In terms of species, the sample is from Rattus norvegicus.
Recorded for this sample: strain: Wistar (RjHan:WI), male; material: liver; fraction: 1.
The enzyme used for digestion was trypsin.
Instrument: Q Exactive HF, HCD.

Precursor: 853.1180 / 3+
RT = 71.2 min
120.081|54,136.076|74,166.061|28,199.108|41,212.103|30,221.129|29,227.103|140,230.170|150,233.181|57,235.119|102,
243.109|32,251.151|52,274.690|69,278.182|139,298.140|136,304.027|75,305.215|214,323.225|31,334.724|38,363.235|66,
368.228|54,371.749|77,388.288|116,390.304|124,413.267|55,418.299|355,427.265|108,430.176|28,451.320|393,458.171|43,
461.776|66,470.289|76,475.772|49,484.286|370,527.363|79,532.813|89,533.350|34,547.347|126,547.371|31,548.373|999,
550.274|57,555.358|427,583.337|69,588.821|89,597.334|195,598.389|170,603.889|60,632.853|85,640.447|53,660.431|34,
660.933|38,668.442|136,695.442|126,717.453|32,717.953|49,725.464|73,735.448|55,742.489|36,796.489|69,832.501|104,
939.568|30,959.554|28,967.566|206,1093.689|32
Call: [TMTpro]-IHLGQNPEAC[Carbamidomethyl]SSYTFPK[TMTpro] 99%
Elemental formula: C102[13C]14H179N25[15N]4O33S
Calculated monoisotopic mass: 2556.3292 Da
Share of listed intensity explained: 74%
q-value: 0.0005
Species: Rattus norvegicus
Precursor neutral mass: 2556.332 Da
Order not fixed by the main ion series: C10-S12
Fragment matches:
  451.320 y1 +K[TMTpro]
  548.373 y2 +P
  274.690 y2^2+
  695.442 y3 +F
  796.489 y4 +T
  959.554 y5 +Y
  418.299 b1 +[TMTpro]-I
  555.358 b2 +H
  278.182 b2^2+
  668.442 b3 +L
  334.724 b3^2+
  725.464 b4 +G
  363.235 b4^2+
  427.265 b5^2+ +Q
  967.566 b6 +N
  484.286 b6^2+
  532.813 b7^2+ +P
  597.334 b8^2+ +E
  632.853 b9^2+ +A
  475.772 b6-NH3^2+
  588.821 b8-NH3^2+
  390.304 a1
  527.363 a2
  640.447 a3
  939.568 a6
  199.108 internal-PE-CO
  212.103 internal-NP
  227.103 internal-PE
  243.109 internal-QN
  251.151 internal-HL
  298.140 internal-PEA
  458.171 internal-PEAC[Carbamidomethyl]
  120.081 imm F
  136.076 imm Y
  305.215 intact tag